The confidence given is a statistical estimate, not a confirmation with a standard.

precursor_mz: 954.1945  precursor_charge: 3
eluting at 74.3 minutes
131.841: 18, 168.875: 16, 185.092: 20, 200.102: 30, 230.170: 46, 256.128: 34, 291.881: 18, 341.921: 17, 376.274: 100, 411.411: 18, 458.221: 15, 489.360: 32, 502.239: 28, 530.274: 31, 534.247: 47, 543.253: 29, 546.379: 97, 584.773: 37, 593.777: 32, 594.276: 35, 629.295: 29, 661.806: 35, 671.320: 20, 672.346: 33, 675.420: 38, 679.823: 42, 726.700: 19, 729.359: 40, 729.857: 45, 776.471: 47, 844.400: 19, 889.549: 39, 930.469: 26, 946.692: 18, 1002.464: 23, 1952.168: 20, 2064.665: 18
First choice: (+229.16)-ANDAAGDGTTTATVLAQAIITEGLK(+229.16) [90%]
Elemental formula: C117[13C]8H212N30[15N]2O43 | Share of listed intensity explained: 48% | Bonds covered: 11 of 24 | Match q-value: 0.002 | Measured neutral mass: 2859.562 Da | Residues the ladder does not order: A1-D3, G8-T9, T10-I19
Peak annotations:
* 376.274 = y1
* 489.360 = y2
* 546.379 = y3
* 675.420 = y4
* 776.471 = y5
* 889.549 = y6
* 530.274 = b3
* 672.346 = b5
* 729.359 = b6
* 844.400 = b7
* 1002.464 = b9
* 200.102 = int AQ
* 230.170 = whole tag

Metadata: The digesting enzyme was trypsin.